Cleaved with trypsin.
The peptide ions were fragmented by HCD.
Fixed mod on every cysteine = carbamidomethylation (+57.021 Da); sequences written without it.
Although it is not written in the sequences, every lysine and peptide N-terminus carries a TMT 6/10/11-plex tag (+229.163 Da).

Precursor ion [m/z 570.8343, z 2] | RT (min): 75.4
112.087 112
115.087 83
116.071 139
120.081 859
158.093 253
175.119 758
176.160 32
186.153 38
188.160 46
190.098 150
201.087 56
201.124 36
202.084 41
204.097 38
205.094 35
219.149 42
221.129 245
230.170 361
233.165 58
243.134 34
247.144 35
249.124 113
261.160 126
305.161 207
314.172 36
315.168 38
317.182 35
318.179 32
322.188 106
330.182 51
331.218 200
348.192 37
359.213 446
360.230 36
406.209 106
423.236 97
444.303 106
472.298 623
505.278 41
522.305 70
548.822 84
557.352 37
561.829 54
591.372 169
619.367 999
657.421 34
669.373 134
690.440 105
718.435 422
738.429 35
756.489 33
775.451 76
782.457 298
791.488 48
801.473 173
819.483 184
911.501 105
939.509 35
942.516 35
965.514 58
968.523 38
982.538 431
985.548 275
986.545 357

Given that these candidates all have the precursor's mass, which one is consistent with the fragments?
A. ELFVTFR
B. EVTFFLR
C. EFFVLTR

The answer is ELFVTFR, option A. How many b and y ions does each candidate match? 11 for A, 3 for B and 3 for C.

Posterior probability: 99%
Labelled peaks: 619.367 [b3], 120.081 [imm. F], 175.119 [y1], 472.298 [b2], 359.213 [b1], 718.435 [b4], 230.170 [tag ion], 782.457 [y6], 158.093 [y1-NH3], 221.129 [internal TF-CO], 305.161 [y2-NH3], 331.218 [a1], 819.483 [b5], 801.473 [b5-H2O], 591.372 [a3], 669.373 [y5], 261.160 [internal LF], 249.124 [internal TF], 112.087 [imm. R-NH3], 406.209 [y3-NH3], 444.303 [a2], 322.188 [y2], 690.440 [a4], 423.236 [y3], 522.305 [y4], 233.165 [internal LF-CO], 561.829 [parent-H2O^2], 330.182 [internal FVT-H2O], 791.488 [a5], 219.149 [internal FV-CO], 505.278 [y4-NH3], 348.192 [internal FVT], 201.124 [internal VT], 360.230 [internal LFV], 247.144 [internal FV]